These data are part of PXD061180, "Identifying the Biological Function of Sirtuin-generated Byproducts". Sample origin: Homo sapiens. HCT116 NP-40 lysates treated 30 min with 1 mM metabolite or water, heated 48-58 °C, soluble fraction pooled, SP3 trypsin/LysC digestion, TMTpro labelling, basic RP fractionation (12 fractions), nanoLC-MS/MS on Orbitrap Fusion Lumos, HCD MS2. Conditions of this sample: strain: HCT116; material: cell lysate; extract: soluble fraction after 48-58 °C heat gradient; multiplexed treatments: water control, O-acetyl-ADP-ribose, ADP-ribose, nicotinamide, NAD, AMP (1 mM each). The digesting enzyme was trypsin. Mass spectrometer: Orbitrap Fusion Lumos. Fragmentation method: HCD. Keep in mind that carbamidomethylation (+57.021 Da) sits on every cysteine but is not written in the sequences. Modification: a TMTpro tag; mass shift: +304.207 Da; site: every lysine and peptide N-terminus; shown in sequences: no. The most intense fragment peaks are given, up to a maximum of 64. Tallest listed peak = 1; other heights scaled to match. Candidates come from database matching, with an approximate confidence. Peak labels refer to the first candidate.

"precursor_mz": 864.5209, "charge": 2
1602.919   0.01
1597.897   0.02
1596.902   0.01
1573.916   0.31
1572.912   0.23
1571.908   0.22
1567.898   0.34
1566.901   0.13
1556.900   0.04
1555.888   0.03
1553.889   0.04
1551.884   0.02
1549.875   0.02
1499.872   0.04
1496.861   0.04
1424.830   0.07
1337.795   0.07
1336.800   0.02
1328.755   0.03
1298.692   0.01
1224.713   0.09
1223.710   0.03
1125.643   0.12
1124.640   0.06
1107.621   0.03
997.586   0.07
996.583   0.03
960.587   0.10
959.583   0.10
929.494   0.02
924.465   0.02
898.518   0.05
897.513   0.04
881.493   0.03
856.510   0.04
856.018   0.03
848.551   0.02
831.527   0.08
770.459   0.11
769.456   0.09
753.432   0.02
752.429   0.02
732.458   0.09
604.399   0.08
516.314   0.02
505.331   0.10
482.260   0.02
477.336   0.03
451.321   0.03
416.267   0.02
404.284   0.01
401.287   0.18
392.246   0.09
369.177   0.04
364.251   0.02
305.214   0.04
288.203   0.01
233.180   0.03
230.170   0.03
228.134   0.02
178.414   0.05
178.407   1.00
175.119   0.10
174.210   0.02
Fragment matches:
175.12  y(1)
288.20  y(2)
401.29  y(3)
516.31  y(4)
769.46  y(7)
897.51  y(8)
996.58  y(9)
1124.64  y(10)
1223.71  y(11)
1336.80  y(12)
392.25  b(1)
505.33  b(2)
604.40  b(3)
732.46  b(4)
831.53  b(5)
959.58  b(6)
752.43  y(7)-NH3
1107.62  y(10)-NH3
364.25  a(1)
477.34  a(2)
369.18  internal PGVD
482.26  internal PGVDI
305.21  cleaved tag
898.52  y(8) M+1
960.59  b(6) M+1
Peptide candidates:
#1 SLVQVQPGVDIIR (almost certain, 99%)
Calculated monoisotopic mass: 1727.0266 Da
Precursor error: +0.4 ppm
Share of listed intensity explained: 30%
Bonds covered: 10 of 12
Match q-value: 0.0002
Source protein: Large proline-rich protein BAG6 (BAG6, P46379)
Position in protein: 824-836
Precursor neutral mass: 1727.027 Da
Cleavage: one end was not made by the enzyme